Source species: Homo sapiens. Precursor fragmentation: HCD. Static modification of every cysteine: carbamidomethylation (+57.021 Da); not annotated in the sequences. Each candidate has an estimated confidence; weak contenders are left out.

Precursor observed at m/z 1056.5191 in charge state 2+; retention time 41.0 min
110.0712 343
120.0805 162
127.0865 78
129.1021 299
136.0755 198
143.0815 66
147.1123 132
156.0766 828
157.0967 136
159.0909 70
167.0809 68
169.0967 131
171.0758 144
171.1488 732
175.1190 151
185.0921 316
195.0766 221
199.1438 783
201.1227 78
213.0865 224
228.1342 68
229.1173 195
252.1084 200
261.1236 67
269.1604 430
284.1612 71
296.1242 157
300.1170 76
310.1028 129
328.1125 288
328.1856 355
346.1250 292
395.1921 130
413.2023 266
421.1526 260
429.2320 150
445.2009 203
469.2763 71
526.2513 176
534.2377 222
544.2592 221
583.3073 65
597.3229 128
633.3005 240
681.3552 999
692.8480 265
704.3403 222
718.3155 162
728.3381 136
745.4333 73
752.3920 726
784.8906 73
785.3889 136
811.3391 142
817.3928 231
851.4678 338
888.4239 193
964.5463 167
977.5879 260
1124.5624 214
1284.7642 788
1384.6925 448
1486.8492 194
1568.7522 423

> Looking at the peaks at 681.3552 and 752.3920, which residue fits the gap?
Delta = 71.0368; match: alanine (A) (residue mass 71.0371).

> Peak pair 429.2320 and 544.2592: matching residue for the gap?
The gap comes to 115.0272. The residue that fits is aspartate (D), residue mass 115.0269.

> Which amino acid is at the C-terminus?
It is histidine (H).

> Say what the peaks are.
156.0766 y1, 269.1604 y2, 469.2763 y4, 681.3552 y6, 752.3920 y7, 851.4678 y8, 964.5463 y9, 1384.6925 y12, 692.8480 y12 2+, 784.8906 y14 2+, 199.1438 b2, 328.1856 b3, 429.2320 b4, 544.2592 b5, 728.3381 b7, 526.2513 b5-H2O, 171.1488 a2, 157.0967 internal PS-CO, 167.0809 internal PS-H2O, 169.0967 internal AP, 185.0921 internal PS, 201.1227 internal TV, 213.0865 internal DP, 229.1173 internal VE, 261.1236 internal PY, 300.1170 internal DPS, 328.1125 internal ETD-H2O, 346.1250 internal ETD, 413.2023 internal PDTV, 421.1526 internal PYC, 534.2377 internal PYCI, 633.3005 internal PYCIV, 704.3403 internal PYCIVA, 110.0712 H immonium, 136.0755 Y immonium, 785.3889 y14 2+ 13C

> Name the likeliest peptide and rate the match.
VVETDPSPYCIVAPDTVIH
Confidence in the match: 0.99

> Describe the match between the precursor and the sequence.
Referenced to the computed m/z of 1056.5195, the error is -0.4 ppm.

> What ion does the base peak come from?
Ion y6 is the peak at m/z 681.3552: the last 6 residues (PDTVIH), charge 1+.